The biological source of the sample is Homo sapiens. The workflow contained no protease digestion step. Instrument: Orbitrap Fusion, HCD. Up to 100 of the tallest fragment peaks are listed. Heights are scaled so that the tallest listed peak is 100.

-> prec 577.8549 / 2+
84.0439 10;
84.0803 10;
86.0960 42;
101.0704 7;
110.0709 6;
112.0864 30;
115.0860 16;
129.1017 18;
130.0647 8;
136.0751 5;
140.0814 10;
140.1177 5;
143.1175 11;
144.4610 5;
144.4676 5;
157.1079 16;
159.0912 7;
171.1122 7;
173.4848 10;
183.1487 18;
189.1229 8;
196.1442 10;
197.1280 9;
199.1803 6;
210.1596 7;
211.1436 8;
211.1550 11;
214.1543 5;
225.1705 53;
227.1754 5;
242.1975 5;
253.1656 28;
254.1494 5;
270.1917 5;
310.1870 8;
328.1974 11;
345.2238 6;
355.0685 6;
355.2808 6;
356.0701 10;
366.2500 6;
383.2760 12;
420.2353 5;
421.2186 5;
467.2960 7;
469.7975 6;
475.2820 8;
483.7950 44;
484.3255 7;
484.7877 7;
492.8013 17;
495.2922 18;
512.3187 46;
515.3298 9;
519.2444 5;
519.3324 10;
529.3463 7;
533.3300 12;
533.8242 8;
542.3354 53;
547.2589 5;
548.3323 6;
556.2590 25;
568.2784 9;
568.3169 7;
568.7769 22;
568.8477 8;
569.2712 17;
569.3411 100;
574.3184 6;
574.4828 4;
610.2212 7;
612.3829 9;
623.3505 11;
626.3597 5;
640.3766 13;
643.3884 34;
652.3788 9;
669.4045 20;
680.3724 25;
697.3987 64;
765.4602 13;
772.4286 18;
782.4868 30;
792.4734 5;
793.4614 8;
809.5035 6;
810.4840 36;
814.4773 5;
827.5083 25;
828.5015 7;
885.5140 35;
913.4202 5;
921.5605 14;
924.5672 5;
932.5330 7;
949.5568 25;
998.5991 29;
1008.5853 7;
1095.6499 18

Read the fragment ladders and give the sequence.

Precursor (2+) at m/z 577.8549: neutral mass 1153.695 Da.

The y series goes from the C-terminus, and its starting value is water plus a proton (19.018):
y2 189.1229: +170.1051 = a gap that fits A + V, or G + L/I (order open)
y3 345.2238: +156.1009 = R
y5 515.3298: +170.1060 = a gap that fits A + V, or G + L/I (order open)
y6 643.3884: +128.0586 = Q
y7 772.4286: +129.0402 = E
y8 885.5140: +113.0854 = L/I
y9 998.5991: +113.0851 = L/I
MH+ minus the last y ion: 156.10 = R

b ladder as read from the N-terminus, with a proton (1.007) as the base:
b2 270.1917: +269.1844 = a gap that fits L/I + R (order open)
b3 383.2760: +113.0843 = L/I
b4 512.3187: +129.0427 = E
b5 640.3766: +128.0579 = Q
b6 697.3987: +57.0221 = G
b7 810.4840: +113.0853 = L/I
Whole peptide (MH+, less water) minus the last b ion: 326.21 = a stretch that the mass alone does not identify

Partial sequence: RLLEQGLR{170.1051}. Each L may be isoleucine.

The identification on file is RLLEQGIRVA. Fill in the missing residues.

The gap of 170.1051 is VA, calculated 170.106.
Its calculated mass is 1153.693 Da, and the precursor gives 1153.695.

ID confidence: 99%
Assigned peaks: y2 = 189.1229; y3 = 345.2238; y5 = 515.3298; y6 = 643.3884; y7 = 772.4286; y8 = 885.5140; y9 = 998.5991; b2 = 270.1917; b3 = 383.2760; b4 = 512.3187; b5 = 640.3766; b6 = 697.3987; b7 = 810.4840; b8^2+ = 483.7950; b9^2+ = 533.3300; y2-H2O = 171.1122; y3-NH3 = 328.1974; y6-NH3 = 626.3597; b2-NH3 = 253.1656; b3-NH3 = 366.2500; b4-NH3 = 495.2922; b5-NH3 = 623.3505; b6-NH3 = 680.3724; b7-H2O = 792.4734; b7-NH3 = 793.4614; b8-NH3 = 949.5568; b8-NH3^2+ = 475.2820; a2 = 242.1975; a3 = 355.2808; a4 = 484.3255; a5 = 612.3829; a6 = 669.4045; a7 = 782.4868; precursor-H2O^2+ = 568.8477; precursor-NH3^2+ = 569.3411; internal LL-CO = 199.1803; internal LL = 227.1754; imm E-H2O = 84.0439; imm L/I = 86.0960; imm Q = 101.0704; imm R-NH3 = 112.0864